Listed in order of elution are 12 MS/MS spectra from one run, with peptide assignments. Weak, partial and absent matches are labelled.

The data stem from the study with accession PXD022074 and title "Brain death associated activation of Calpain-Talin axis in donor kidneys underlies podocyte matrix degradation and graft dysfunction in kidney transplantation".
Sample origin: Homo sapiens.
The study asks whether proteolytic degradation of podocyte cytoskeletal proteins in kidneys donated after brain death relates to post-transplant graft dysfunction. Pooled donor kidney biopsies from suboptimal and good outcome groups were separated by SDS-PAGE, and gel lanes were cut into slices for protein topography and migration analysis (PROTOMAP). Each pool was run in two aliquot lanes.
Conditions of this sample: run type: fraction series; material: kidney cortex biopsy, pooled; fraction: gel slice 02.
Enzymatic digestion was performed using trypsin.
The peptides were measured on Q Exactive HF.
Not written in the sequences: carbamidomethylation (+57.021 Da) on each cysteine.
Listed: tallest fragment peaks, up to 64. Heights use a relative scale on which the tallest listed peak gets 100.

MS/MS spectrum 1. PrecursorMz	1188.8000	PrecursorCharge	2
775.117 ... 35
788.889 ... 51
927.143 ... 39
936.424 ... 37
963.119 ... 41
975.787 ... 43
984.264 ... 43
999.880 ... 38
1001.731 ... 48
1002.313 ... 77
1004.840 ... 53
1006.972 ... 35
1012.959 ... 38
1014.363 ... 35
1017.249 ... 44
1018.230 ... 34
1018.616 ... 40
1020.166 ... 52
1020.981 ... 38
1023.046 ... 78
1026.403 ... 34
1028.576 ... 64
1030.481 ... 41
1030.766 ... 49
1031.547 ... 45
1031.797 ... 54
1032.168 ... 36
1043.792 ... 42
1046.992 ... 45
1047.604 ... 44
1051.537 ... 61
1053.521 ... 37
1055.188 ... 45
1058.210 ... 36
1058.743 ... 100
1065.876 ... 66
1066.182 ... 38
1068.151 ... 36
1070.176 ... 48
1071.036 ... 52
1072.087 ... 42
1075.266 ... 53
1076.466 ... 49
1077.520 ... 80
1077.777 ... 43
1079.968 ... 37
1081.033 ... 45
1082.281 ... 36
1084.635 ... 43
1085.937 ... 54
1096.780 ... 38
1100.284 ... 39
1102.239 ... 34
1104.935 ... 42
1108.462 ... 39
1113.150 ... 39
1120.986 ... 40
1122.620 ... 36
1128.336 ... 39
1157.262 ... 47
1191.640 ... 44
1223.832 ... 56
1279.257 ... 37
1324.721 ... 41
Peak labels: none
Possible identities: no confident match

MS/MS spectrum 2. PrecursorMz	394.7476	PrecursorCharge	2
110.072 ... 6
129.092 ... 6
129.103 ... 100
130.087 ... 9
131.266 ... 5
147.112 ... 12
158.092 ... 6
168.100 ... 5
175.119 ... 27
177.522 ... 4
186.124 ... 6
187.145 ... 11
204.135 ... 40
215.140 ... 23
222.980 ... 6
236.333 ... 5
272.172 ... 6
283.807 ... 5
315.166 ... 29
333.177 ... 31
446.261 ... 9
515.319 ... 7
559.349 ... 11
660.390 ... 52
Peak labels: 147.112 = y1, 204.135 = y2, 333.177 = y3, 446.261 = y4, 559.349 = y5, 660.390 = y6, 129.103 = y1-H2O, 130.087 = y1-NH3, 186.124 = y2-H2O, 315.166 = y3-H2O, 187.145 = int TL-CO, 215.140 = int TL
Possible identities:
  KTLIEGK (0.99)
Cleavages seen: 6 of 6 | Residues the ladder does not order: none

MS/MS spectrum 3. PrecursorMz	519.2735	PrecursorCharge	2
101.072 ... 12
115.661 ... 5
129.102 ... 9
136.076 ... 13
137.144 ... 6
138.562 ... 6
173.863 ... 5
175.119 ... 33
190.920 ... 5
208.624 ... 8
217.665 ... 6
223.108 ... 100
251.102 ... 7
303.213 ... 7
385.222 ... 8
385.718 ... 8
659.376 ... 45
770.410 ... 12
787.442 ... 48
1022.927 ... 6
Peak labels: 175.119 = y1, 303.213 = y2, 659.376 = y5, 787.442 = y6, 251.102 = b2, 770.410 = y6-NH3, 385.222 = y6-H2O(2+), 223.108 = a2, 101.072 = Q immonium, 136.076 = Y immonium
Possible identities:
  SYQNEIKR (0.98)
Cleavages seen: 4 of 7 | Residues the ladder does not order: S1-Y2, N4-I6

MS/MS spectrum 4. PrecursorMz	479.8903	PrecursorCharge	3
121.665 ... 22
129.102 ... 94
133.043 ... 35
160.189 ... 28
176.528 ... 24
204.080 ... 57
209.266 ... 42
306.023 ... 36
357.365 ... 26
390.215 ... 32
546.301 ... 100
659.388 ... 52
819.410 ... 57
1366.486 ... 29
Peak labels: 390.215 = y3, 546.301 = y5, 659.388 = y6, 819.410 = y7, 133.043 = a1, 204.080 = a2
Possible identities:
  CASGDKCIGVTNR (0.90)
Cleavages seen: 4 of 12 | Residues the ladder does not order: C1-K6, G9-V10, T11-R13

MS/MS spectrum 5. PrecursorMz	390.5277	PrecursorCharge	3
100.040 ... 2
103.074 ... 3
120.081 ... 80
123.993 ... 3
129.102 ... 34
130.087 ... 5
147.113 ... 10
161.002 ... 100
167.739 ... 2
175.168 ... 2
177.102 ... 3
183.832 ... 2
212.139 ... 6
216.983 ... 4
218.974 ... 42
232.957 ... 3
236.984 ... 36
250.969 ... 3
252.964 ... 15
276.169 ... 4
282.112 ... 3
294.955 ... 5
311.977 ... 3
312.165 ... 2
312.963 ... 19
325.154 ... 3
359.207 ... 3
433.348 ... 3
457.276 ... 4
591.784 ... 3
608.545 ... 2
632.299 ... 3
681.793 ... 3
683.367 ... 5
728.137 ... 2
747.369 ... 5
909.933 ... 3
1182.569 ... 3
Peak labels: none
Possible identities: unknown

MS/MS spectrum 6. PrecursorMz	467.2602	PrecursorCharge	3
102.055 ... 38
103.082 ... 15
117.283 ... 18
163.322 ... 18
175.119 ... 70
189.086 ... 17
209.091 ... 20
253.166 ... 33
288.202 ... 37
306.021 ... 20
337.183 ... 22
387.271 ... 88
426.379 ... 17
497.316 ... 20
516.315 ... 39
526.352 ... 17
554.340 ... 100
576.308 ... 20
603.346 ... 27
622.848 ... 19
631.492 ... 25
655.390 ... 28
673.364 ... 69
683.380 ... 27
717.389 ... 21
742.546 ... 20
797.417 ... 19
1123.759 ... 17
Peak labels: 175.119 = y1, 288.202 = y2, 387.271 = y3, 516.315 = y4, 603.346 = y5, 717.389 = y6, 497.316 = b4, 554.340 = b5, 683.380 = b6, 797.417 = b7, 253.166 = b2-NH3, 655.390 = a6, 102.055 = E immonium
Possible identities:
  IRINGENSEVIR (0.99)
Cleavages seen: 8 of 11 | Residues the ladder does not order: I1-N4

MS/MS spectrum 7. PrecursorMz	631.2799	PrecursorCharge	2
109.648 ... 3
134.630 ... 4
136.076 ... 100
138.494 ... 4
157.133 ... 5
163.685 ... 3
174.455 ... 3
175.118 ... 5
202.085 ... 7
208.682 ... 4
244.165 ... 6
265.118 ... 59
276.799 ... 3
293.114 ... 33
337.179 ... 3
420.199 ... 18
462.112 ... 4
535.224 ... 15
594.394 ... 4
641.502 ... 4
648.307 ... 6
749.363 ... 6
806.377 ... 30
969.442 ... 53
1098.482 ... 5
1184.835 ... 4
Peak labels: 175.118 = y1, 420.199 = y3, 535.224 = y4, 648.307 = y5, 749.363 = y6, 806.377 = y7, 969.442 = y8, 1098.482 = y9, 293.114 = b2, 265.118 = a2, 136.076 = Y immonium
Possible identities:
  YEYGTLDNMR (0.99)
Cleavages seen: 8 of 9 | Residues the ladder does not order: N8-M9

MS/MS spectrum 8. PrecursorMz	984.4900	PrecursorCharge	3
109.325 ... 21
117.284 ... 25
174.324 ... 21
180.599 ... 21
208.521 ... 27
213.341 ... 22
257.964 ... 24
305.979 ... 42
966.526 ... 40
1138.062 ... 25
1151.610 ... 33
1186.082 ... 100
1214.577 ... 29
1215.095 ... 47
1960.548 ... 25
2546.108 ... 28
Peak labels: none
Possible identities: unknown

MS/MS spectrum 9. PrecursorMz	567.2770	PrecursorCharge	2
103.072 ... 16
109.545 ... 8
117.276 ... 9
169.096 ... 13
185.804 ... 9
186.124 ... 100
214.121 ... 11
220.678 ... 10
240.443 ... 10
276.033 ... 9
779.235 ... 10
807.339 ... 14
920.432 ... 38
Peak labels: 807.339 = y6, 920.432 = y7, 214.121 = b2, 186.124 = a2
Possible identities:
  NVIDEWTEK (0.55)
  something else (0.45)

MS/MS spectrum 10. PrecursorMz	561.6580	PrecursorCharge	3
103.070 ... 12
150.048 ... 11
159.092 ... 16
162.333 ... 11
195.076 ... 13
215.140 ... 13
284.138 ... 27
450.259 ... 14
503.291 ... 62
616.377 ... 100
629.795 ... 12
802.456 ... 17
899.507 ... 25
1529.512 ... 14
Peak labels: 503.291 = y4, 616.377 = y5, 802.456 = y6, 899.507 = y7, 450.259 = y7(2+), 215.140 = int TL, 284.138 = int PW, 159.092 = W immonium
Possible identities:
  EKTLVVNPWLTQVR (0.90)
Cleavages seen: 4 of 13 | Residues the ladder does not order: E1-N7, T11-R14

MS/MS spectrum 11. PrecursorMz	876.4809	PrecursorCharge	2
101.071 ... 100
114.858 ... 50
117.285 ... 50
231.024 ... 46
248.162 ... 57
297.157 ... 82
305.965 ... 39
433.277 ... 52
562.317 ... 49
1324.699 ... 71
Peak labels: 248.162 = y2, 562.317 = y5, 1324.699 = y12, 297.157 = b3-H2O, 101.071 = Q immonium
Possible identities:
  VSQLSSQYLALSNLTK (0.60)
  something else (0.40)

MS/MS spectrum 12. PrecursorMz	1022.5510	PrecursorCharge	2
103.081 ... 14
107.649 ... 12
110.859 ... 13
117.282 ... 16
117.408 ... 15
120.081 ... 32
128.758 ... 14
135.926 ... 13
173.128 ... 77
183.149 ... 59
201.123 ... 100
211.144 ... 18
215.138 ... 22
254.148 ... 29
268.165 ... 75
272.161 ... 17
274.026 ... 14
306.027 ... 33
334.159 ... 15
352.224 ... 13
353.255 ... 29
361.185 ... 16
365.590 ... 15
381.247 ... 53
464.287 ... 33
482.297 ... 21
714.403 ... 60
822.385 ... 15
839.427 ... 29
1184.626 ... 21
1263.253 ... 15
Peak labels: none
Possible identities: unidentified